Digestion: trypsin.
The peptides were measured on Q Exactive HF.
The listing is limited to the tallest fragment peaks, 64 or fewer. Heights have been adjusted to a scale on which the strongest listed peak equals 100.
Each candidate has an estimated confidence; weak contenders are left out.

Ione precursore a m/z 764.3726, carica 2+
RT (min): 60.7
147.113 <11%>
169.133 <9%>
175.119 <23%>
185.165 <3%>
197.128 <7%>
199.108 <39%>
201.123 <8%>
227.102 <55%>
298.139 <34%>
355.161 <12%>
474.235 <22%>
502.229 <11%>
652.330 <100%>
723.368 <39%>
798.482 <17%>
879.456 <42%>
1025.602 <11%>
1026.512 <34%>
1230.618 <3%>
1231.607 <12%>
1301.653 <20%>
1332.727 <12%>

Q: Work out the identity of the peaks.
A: 147.11 [y1] | 652.33 [y6] | 723.37 [y7] | 879.46 [y9] | 1230.62 [y12] | 1301.65 [y13] | 227.10 [b2] | 298.14 [b3] | 355.16 [b4] | 502.23 [b5] | 199.11 [a2] | 474.24 [a5]

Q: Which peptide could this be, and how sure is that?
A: PEAGFFGVAPGTSYK
Estimated probability: 90%
Lower-ranked matches: -